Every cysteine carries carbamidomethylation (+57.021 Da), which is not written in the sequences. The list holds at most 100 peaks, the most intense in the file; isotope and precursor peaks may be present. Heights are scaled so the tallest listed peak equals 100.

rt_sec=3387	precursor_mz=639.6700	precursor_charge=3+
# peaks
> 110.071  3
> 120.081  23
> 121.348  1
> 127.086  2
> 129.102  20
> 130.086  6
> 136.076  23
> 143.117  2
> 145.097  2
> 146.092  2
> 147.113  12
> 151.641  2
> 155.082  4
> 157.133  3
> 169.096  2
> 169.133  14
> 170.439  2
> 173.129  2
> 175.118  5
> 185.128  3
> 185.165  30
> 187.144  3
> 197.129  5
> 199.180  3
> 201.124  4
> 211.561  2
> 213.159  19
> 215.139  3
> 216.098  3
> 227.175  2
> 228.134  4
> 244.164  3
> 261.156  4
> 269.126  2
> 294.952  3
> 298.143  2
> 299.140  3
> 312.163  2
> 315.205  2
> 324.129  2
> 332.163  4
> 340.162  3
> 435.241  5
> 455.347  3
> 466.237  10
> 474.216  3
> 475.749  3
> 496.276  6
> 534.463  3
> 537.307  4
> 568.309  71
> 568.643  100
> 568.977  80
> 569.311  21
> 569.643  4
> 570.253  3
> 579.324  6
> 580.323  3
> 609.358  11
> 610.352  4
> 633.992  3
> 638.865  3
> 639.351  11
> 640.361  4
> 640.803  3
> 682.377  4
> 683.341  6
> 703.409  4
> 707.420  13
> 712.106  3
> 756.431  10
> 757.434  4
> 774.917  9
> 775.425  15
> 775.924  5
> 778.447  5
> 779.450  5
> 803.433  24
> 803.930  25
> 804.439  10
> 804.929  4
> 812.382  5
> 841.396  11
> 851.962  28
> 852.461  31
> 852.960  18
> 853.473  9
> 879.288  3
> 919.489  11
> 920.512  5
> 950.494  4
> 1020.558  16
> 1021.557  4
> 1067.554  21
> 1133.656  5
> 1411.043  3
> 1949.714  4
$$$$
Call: PVNEKDTLTYFIYSVK - near certain, 99%
Formula: C90H137N19O27; Monoisotopic mass: 1915.9931 Da; Protein's organism: Homo sapiens; Order taken from the database: P1-V2, N3-K5, T7-L8, Y13-V15
Assigned peaks:
147.113	y1 +K
496.276	y4 +YSV
609.358	y5 +I
756.431	y6 +F
919.489	y7 +Y
1020.558	y8 +T
197.129	b2 +PV
568.309	b5 +NEK
683.341	b6 +D
129.102	y1-H2O
130.086	y1-NH3
315.205	y3-H2O
169.133	a2
633.992	parent-NH3+++
474.216	internal EKDT
120.081	imm(F)
136.076	imm(Y)
569.311	b5 iso1
757.434	y6 iso1
1021.557	y8 iso1

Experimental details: The sample was sourced from Homo sapiens. MS/MS fragmentation: HCD.